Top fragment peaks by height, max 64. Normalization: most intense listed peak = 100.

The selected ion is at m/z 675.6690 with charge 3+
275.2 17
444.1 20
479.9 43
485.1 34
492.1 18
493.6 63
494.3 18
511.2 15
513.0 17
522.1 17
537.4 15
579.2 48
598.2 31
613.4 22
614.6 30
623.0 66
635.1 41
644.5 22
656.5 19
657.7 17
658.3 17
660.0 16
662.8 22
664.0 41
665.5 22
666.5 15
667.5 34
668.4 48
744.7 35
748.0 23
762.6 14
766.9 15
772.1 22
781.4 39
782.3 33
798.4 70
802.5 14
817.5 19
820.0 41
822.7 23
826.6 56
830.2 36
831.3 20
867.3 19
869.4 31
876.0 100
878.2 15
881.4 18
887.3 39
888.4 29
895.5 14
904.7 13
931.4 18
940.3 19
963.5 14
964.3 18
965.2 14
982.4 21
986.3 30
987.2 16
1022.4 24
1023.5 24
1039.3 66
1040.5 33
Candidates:
1. DMQKGQAAGVGNSIMYVGAK 99%
Elemental formula: C85H141N25O28S2
Monoisotopic mass: 2023.9819 Da
Mass error: +1.6 ppm
Share of listed intensity explained: 49%
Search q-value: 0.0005
Source protein: Phosphoribosylformylglycinamidine synthase subunit PurL (purL, A0A2T5IIH5)
Position in protein: 198-217
Species: Trichococcus patagoniensis
Observed mass: 2023.985 Da
Interpreted peaks:
  275.2 y3
  537.4 y5
  668.4 y6
  781.4 y7
  982.4 y9
  1039.3 y10
  598.2 y12^2+
  830.2 b8
  887.3 b9
  444.1 b9^2+
  986.3 b10
  493.6 b10^2+
  522.1 b11^2+
  579.2 b12^2+
  623.0 b13^2+
  744.7 b15^2+
  826.6 b16^2+
  876.0 b17^2+
  904.7 b18^2+
  940.3 b19^2+
  964.3 y9-H2O
  895.5 b18-H2O^2+
  831.3 b8 M+1
  965.2 y9-H2O M+1
  987.2 b10 M+1
  1040.5 y10 M+1

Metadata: This one is from Trichococcus patagoniensis. Experimental condition: strain: DSM 18806T; material: cells; treatment: growth at 30 °C; extract: French press lysate, in-gel tryptic digest; fraction: gel slice a. Proteolysis was carried out with trypsin. Which instrument and fragmentation? LTQ Orbitrap and CID. Fragment tolerance: 0.5 m/z.